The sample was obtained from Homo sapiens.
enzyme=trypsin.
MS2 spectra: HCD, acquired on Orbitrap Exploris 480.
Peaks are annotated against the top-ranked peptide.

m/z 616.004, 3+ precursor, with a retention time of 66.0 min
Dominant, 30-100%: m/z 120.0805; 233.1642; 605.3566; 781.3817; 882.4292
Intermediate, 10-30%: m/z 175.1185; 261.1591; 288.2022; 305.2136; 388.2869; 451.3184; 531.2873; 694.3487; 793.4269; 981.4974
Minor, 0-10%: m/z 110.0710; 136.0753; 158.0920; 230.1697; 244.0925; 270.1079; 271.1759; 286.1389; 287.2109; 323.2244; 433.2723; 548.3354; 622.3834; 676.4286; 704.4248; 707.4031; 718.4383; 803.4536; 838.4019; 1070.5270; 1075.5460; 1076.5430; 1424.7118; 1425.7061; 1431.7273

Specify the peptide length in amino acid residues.
14 amino acid residues.

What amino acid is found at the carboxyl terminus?
R (arginine).

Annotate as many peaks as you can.
y1+ +R (175.1185), y2+ +L (288.2022), y5+ +GGE (531.2873), y6+ +Y (694.3487), y7+ +S (781.3817), y8+ +T (882.4292), y9+ +V (981.4974), y10++ +K[TMTpro] (707.4031), y12++ +GD (793.4269), b2+ +FL (261.1591), y1-NH3+ (158.0920), y2-NH3+ (271.1759), a2+ (233.1642), internal GGE (244.0925), internal LGD (286.1389), internal DK[TMTpro] (548.3354), internal GDK[TMTpro] (605.3566), internal GDK[TMTpro]V (704.4248), internal LGDK[TMTpro] (718.4383), F immonium (120.0805), Y immonium (136.0753), intact tag (305.2136)

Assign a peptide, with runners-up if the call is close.
FLGDK[TMTpro]VTSYGGELR, very strong, 99%

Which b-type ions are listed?
b2.

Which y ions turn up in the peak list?
y1, y2, y5, y6, y7, y8, y9, y10 and y12.

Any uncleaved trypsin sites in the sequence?
Yes, 1; the enzyme did not cut after K5.

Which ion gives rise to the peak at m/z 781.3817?
The identity of the m/z 781.3817 peak is y7+: the last 7 residues (SYGGELR), charge 1+.